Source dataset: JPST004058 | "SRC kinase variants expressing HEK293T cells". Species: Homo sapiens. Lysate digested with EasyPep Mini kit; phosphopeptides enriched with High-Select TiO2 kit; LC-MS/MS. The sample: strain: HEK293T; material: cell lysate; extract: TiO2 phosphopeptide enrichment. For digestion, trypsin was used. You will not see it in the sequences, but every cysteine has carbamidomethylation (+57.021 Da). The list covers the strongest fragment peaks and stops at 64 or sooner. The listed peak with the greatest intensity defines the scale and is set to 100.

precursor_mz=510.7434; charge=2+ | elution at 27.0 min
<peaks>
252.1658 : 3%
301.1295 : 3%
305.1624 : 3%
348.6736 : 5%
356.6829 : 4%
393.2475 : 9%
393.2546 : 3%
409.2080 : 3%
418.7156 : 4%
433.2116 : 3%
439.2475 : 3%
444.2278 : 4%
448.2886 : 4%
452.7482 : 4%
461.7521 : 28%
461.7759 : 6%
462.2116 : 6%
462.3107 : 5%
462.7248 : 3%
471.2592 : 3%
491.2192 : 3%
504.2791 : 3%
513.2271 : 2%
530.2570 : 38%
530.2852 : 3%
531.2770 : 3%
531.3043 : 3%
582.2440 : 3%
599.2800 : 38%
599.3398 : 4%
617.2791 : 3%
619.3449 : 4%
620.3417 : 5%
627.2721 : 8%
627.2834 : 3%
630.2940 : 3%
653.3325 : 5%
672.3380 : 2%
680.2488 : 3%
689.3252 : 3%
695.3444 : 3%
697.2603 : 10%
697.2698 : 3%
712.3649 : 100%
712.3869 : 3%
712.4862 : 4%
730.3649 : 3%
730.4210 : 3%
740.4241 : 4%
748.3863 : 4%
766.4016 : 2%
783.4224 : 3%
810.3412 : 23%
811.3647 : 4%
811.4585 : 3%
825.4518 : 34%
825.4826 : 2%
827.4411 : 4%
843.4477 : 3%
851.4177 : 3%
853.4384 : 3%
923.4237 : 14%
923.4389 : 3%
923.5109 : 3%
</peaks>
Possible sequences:
* PLLS[Phospho]PEER (0.99)
Chemical formula: C41H70N11O17P
Matched intensity: 66%
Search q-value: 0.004
Protein's organism: Homo sapiens
Precursor neutral mass: 1019.472 Da
Order not shown by the fragments: E6-R8
Ion assignments: y6-H3PO4 at 712.3649, y4 at 530.2570, y5-H3PO4 at 599.2800, y7-H3PO4 at 825.4518, precursor-H3PO4(2+) at 461.7521, y6 at 810.3412, y7 at 923.4237, y5 at 697.2603, b4-H3PO4 at 393.2475, y7(2+) at 462.2116, y6-H3PO4(2+) at 356.6829, b6-H3PO4 at 619.3449, b7-H3PO4 at 748.3863, b4 at 491.2192, y3 at 433.2116, y4-NH3 at 513.2271